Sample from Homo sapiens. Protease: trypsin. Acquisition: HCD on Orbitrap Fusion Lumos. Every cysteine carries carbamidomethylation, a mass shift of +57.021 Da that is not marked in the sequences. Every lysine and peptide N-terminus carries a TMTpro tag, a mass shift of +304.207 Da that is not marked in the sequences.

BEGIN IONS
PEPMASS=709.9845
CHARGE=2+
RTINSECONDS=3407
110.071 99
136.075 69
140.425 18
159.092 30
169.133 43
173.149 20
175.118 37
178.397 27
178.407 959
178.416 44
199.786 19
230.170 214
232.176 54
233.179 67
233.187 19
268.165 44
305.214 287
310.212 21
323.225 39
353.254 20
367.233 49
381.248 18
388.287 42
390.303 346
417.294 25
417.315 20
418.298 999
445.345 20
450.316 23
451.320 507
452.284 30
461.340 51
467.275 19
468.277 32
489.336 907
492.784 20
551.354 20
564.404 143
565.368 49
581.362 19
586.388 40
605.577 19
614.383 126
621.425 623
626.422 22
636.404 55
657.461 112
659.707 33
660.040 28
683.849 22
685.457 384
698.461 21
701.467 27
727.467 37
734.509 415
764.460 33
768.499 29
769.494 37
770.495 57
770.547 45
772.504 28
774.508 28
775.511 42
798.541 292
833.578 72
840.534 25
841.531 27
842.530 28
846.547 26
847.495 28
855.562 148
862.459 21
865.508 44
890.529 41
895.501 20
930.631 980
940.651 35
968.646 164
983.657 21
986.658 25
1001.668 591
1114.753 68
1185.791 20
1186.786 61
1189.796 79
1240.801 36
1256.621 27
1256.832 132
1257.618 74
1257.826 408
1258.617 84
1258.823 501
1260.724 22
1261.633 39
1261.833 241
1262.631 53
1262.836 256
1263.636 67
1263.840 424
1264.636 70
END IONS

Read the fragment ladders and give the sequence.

The neutral mass is 1417.954 Da for the 2+ precursor at m/z 709.9845.

We read the y series from the C-terminus, starting from water plus a proton (19.018):
y1 451.320: +432.302 = K(+304.21)
y2 564.404: +113.084 = L/I
y3 621.425: +57.021 = G
y4 734.509: +113.084 = L/I
y5 833.578: +99.069 = V
y6 930.631: +97.053 = P
y7 1001.668: +71.037 = A
Step from the last y ion to MH+: 417.29 = L/I with the terminal +304.21

b fragments, read from the N-terminus, starting with one proton (1.007):
b1 418.298: +417.291 = L/I with the terminal +304.21
b2 489.336: +71.038 = A
b3 586.388: +97.052 = P
b4 685.457: +99.069 = V
b5 798.541: +113.084 = L/I
b6 855.562: +57.021 = G
b7 968.646: +113.084 = L/I
Difference between MH+ less water and the last b ion: 432.31 = K(+304.21)

Peptide matched to the spectrum: IAPVIGLK, computed mass 1417.952 Da. Note that the steps do not separate L from I.

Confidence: 0.99
Peak annotations: 451.320 y1, 564.404 y2, 621.425 y3, 734.509 y4, 833.578 y5, 417.294 y5^2, 930.631 y6, 1001.668 y7, 418.298 b1, 489.336 b2, 586.388 b3, 685.457 b4, 798.541 b5, 855.562 b6, 968.646 b7, 390.303 a1, 461.340 a2, 657.461 a4, 770.547 a5, 940.651 a7, 701.467 precursor-17^2, 268.165 internal APV, 310.212 internal PVI, 367.233 internal PVIG, 381.248 internal APVI, 305.214 whole tag